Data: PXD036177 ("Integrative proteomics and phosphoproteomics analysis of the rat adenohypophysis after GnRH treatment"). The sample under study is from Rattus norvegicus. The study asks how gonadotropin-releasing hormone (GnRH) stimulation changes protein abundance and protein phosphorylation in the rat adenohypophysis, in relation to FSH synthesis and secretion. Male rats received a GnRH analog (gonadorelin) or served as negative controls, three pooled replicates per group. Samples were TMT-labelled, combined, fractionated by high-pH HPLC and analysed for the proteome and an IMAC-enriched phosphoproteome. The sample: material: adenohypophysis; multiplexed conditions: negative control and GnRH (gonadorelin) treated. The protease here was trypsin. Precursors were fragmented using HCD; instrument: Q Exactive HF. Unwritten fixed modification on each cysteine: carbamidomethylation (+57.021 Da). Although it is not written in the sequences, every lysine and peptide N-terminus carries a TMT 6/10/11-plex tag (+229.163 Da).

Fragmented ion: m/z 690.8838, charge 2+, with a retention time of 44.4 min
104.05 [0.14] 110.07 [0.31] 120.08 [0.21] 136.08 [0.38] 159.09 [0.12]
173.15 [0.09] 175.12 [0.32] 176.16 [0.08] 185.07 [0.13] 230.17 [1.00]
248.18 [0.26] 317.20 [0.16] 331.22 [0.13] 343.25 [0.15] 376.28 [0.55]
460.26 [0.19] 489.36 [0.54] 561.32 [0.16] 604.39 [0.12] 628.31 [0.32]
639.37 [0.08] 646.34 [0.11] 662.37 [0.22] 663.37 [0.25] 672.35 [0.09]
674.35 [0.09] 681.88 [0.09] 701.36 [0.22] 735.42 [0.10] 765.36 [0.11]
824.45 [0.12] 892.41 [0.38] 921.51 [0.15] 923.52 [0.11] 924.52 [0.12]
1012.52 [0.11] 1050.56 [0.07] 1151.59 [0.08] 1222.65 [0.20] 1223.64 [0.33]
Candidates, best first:
* TEWMDLK | secure
Chemical formula: C57[13C]8H103N11[15N]2O17S
Error: +0.4 ppm
Backbone bonds with an ion: 6 of 6
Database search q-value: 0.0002
Protein match: La-related protein 7 (Larp7, Q5XI01)
Labelled peaks:
376.28  y1
489.36  y2
604.39  y3
735.42  y4
921.51  y5
1050.56  y6
331.22  b1
460.26  b2
646.34  b3
892.41  b5
681.88  p-H2O²⁺
104.05  imm M
159.09  imm W
230.17  intact tag